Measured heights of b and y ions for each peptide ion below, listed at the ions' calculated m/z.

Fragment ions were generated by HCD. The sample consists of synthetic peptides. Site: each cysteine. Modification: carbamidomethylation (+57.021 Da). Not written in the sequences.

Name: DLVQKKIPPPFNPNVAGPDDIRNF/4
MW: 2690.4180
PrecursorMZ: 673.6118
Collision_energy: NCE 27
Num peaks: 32
166.086 25 y(1)
229.118 12 b(2)
280.129 3 y(2)
328.187 7 b(3)
413.263 4 b(7)++
436.230 8 y(3)
438.714 95 y(7)++
456.245 2 b(4)
459.934 5 b(12)+++
461.790 2 b(8)++
467.225 52 y(8)++
502.743 14 y(9)++
510.316 3 b(9)++
530.300 16 b(14)+++
549.314 21 y(4)
558.842 2 b(10)++
563.323 16 b(15)+++
632.377 11 b(11)++
657.826 4 y(12)++
664.341 24 y(5)
689.398 84 b(12)++
712.435 3 b(6)
779.368 17 y(6)
794.946 100 b(14)++
825.519 10 b(7)
844.480 35 b(15)++
876.421 37 y(7)
879.999 28 b(16)++
908.509 14 b(17)++
933.442 66 y(8)
1004.480 31 y(9)
1103.548 3 y(10)

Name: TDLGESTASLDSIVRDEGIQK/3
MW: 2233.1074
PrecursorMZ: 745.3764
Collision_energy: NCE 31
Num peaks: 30
147.113 22 y(1)
217.082 91 b(2)
275.171 23 y(2)
330.166 13 b(3)
387.187 16 b(4)
388.255 4 y(3)
445.277 14 y(4)
516.230 9 b(5)
572.820 18 y(10)++
574.320 19 y(5)
630.333 8 y(11)++
686.875 11 y(12)++
689.346 6 y(6)
730.391 33 y(13)++
765.910 41 y(14)++
816.434 39 y(15)++
845.448 13 y(7)
859.950 93 y(16)++
895.426 4 b(17)++
924.471 22 y(17)++
952.982 100 y(18)++
1009.524 28 y(19)++
1057.600 5 y(9)
1067.037 3 y(20)++
1144.632 18 y(10)
1259.659 18 y(11)
1372.743 8 y(12)
1459.775 13 y(13)
1530.812 5 y(14)
1545.776 2 b(15)

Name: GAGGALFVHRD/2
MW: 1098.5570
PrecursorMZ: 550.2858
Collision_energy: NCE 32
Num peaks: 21
129.066 11 b(2)
186.087 12 b(3)
243.109 13 b(4)
290.146 16 y(2)
314.146 24 b(5)
337.174 7 y(5)++
393.716 12 y(6)++
427.205 38 y(3)
429.235 7 y(7)++
457.746 10 y(8)++
483.767 3 b(10)++
486.257 26 y(9)++
521.775 8 y(10)++
526.273 52 y(4)
574.298 3 b(7)
673.342 100 y(5)
786.426 52 y(6)
810.426 2 b(9)
857.463 14 y(7)
914.484 10 y(8)
971.506 28 y(9)